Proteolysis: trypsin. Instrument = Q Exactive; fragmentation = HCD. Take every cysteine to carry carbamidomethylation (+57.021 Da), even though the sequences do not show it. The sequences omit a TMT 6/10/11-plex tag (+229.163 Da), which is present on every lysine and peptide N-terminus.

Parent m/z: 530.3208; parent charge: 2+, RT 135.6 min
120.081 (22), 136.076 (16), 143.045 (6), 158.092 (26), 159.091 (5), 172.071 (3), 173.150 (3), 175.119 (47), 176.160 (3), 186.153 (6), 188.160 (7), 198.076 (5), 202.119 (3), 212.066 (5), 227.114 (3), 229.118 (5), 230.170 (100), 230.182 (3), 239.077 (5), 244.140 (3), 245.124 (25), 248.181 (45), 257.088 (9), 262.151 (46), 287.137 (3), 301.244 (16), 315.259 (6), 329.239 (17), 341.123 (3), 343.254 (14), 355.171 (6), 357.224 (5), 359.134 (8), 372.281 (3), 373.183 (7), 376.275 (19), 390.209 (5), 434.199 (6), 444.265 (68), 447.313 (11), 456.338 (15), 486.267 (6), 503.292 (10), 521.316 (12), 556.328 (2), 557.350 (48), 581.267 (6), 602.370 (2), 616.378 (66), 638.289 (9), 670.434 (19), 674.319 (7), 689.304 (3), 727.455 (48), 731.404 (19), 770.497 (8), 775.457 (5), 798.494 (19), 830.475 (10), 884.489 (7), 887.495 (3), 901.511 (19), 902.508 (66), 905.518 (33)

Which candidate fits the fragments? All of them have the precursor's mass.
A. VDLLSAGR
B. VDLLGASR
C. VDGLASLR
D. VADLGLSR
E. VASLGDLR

Option B: VDLLGASR.

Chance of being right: 0.99
Marked peaks: 158.092 = y1-NH3 | 175.119 = y1 | 229.118 = int DL | 230.170 = whole tag | 244.140 = y2-H2O | 245.124 = y2-NH3 | 262.151 = y2 | 301.244 = a1 | 329.239 = b1 | 373.183 = y4-NH3 | 390.209 = y4 | 444.265 = b2 | 486.267 = y5-NH3 | 503.292 = y5 | 521.316 = p-H2O 2+ | 557.350 = b3 | 616.378 = y6 | 670.434 = b4 | 727.455 = b5 | 731.404 = y7 | 770.497 = a6 | 798.494 = b6